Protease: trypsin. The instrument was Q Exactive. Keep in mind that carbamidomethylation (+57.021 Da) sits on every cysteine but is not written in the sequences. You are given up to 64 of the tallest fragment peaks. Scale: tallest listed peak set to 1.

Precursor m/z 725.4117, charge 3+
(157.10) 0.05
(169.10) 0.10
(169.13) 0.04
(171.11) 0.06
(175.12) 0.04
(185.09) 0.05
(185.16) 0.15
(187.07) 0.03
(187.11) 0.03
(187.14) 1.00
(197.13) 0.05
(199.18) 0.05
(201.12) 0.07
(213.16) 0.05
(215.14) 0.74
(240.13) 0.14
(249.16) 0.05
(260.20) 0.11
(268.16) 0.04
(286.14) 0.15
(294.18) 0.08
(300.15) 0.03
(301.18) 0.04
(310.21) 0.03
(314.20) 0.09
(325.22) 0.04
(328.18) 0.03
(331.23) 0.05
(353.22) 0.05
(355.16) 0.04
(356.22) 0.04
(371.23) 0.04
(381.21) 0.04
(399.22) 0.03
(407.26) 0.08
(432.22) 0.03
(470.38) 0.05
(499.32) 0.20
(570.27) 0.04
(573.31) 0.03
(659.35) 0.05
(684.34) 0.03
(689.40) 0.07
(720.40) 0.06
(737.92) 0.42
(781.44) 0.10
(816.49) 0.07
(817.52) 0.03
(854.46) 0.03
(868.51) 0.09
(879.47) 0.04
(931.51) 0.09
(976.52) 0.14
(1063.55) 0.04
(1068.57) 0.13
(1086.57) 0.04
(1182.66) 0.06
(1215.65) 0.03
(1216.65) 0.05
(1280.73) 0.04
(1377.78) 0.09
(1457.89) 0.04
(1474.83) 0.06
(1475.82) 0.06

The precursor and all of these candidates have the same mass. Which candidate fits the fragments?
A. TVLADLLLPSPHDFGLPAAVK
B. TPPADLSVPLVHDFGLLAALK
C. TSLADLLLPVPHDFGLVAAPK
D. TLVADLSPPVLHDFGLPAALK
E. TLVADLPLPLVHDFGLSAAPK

Best fit: D

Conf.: very high
Peak annotations: 187.14 = a_2; 215.14 = b_2; 737.92 = y_14 2+; 499.32 = y_5; 185.16 = internal LV-CO; 286.14 = internal VAD; 240.13 = internal PAA; 1068.57 = y_10; 260.20 = y_2; 169.10 = internal PA; 781.44 = y_15 2+; 1377.78 = y_13; 314.20 = b_3; 931.51 = y_9; 407.26 = internal PPVL; 294.18 = internal PPV; 201.12 = internal LS; 689.40 = y_13 2+; 816.49 = y_8; 1474.83 = y_14; 171.11 = internal VA; 353.22 = internal LPAA; 659.35 = internal PPVLHD; 185.09 = internal SP; 213.16 = internal LV; 331.23 = y_3; 197.13 = b_2-H2O; 157.10 = internal SP-CO; 268.16 = internal GLP; 381.21 = internal SPPV; 1280.73 = y_12; 310.21 = internal PVL; 187.07 = internal AD; 300.15 = internal ADL; 399.22 = internal LVAD